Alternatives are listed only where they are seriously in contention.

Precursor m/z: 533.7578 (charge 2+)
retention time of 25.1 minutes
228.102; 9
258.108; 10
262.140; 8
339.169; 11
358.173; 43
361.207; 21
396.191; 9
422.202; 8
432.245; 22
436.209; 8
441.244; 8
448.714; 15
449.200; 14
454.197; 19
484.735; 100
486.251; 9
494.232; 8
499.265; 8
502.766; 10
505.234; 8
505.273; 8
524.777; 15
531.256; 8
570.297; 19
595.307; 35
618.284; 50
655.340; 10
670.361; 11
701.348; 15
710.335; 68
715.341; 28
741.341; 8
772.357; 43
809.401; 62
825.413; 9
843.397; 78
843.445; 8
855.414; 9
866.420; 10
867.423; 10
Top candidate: EQVDYAVDK (99%)
Mods: none | Elemental formula: C46H71N11O18 | Precursor error: +3.0 ppm | Intensity explained: 32% | Cleavages seen: 6 of 8 | Order not shown by the fragments: E1-Q2, D8-K9
Peak labels: 258.108 [b(2)], 262.140 [y(2)], 339.169 [b(3)-H2O], 361.207 [y(3)], 432.245 [y(4)], 449.200 [int. VDYA], 454.197 [b(4)-H2O], 595.307 [y(5)], 710.335 [y(6)], 809.401 [y(7)]

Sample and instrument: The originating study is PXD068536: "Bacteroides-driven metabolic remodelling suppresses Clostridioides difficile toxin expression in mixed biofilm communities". The sample under study is from Phocaeicola dorei CL02T00C15. Sample details: strain: CL02T00C15; medium: SAB+ broth. The protease here was trypsin. The measurements were made on timsTOF Pro.